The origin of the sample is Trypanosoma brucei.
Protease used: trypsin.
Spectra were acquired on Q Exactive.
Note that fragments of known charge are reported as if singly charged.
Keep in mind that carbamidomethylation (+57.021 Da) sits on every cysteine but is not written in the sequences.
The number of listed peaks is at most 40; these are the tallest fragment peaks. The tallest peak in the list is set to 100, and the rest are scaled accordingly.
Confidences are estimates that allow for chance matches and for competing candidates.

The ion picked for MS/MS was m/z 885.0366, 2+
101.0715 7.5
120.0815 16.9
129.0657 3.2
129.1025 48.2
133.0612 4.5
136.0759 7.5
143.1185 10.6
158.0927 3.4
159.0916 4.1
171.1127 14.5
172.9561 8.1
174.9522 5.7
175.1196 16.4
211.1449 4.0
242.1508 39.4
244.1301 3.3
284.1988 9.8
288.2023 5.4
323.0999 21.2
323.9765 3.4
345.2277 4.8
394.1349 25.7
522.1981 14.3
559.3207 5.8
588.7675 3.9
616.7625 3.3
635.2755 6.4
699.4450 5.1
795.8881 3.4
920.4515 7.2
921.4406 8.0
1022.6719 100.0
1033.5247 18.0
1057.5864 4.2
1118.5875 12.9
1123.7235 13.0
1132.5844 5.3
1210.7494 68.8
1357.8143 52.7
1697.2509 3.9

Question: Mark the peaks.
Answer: {"175.1196": "y1 +R", "345.2277": "y3 +AV", "699.4450": "y6 +LLQ", "1022.6719": "y9 +PLI", "1123.7235": "y10 +T", "1210.7494": "y11 +S", "1357.8143": "y12 +F", "171.1127": "b2 +GI", "284.1988": "b3 +L", "559.3207": "b5 +QF", "158.0927": "y1-NH3", "143.1185": "a2", "211.1449": "int(PL)", "242.1508": "int(LQ)", "101.0715": "imm. Q", "120.0815": "imm. F"}

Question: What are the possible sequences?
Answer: GILQFSTPLILLQAVR, probability 99%

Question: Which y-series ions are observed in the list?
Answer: y1, y3, y6, y9, y10, y11 and y12.

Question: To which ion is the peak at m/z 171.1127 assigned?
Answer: The peak at m/z 171.1127 is b2: the first 2 residues (GI), charge 1+.